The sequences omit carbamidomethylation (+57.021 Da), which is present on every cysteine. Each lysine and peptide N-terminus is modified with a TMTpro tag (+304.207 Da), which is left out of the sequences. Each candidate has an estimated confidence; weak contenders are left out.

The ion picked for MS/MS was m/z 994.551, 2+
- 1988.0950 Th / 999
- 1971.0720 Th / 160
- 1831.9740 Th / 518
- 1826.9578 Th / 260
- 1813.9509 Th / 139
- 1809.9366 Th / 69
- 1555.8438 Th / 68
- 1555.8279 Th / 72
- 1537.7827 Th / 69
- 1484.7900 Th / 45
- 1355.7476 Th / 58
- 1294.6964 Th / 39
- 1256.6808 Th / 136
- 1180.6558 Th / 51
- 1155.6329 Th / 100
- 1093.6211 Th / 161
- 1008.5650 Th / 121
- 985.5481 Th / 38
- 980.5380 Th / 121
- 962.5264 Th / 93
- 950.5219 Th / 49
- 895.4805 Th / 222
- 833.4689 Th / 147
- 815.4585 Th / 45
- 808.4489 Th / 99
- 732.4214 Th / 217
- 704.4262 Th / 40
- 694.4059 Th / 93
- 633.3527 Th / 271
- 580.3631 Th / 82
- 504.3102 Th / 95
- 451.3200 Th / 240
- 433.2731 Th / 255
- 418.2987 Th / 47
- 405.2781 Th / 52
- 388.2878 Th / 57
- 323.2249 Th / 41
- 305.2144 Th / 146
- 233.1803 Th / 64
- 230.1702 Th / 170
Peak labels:
y1	451.32
y2	580.36
y3	694.41
y4	808.45
y5	895.48
y6	1008.57
y7	1155.63
y8	1256.68
y9	1355.75
y10	1484.79
y11	1555.83
b1	433.27
b2	504.31
b3	633.35
b4	732.42
b5	833.47
b6	980.54
b7	1093.62
b8	1180.66
b9	1294.70
b11	1537.78
b5-H2O	815.46
b6-H2O	962.53
a1	405.28
a4	704.43
precursor-H2O++	985.55
precursor	1988.10
cleaved tag	305.21
Suggested sequence: QAEVTFLSNNEK (confidence 99%)
Matched intensity: 71%
Backbone bonds with an ion: 11 of 11
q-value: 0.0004
Observed mass: 1987.087 Da

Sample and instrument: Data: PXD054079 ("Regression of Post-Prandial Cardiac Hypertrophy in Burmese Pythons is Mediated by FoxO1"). The specimen is from Python bivittatus. The sample was digested using trypsin. Acquisition was done on Q Exactive HF-X. The software merged each recognised isotope cluster into one peak at charge 1.